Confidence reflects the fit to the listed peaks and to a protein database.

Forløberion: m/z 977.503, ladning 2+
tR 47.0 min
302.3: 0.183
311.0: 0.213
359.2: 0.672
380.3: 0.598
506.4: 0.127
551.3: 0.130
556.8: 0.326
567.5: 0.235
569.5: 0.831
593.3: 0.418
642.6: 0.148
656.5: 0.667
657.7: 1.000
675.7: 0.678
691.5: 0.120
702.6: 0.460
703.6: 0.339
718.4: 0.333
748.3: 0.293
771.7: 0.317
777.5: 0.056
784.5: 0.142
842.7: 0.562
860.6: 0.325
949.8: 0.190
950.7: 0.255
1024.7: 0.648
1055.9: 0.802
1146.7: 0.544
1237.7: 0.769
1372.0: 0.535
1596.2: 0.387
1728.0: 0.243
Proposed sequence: VQPEEM(+15.99)AVLVADSPISPR (0.90)
Molecular formula: C84H140N22O29S
Calculated monoisotopic mass: 1952.9877 Da
Share of listed intensity explained: 34%
Bond coverage: 6 of 17
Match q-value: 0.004
From protein: Actin-like 11 (Actl11, Q9D5V1)
Precursor neutral mass: 1952.991 Da
Ions assigned: 359.2 y3; 569.5 y5; 656.5 y6; 771.7 y7; 842.7 y8; 1372.0 y13; 1596.2 b15; 784.5 b7-NH3; 702.6 a6

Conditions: The sample is from Mus musculus. Sperm lysed in RIPA with DTT; SDS-PAGE, lanes cut into 12 fractions, in-gel tryptic digestion; nanoAcquity LC on HSS-T3 C18 column coupled to LTQ Orbitrap Elite; label-free quantification. Digestion: trypsin. Instrument and fragmentation method: LTQ Orbitrap Elite, CID. The fragment scans are low resolution (about ±0.5 m/z).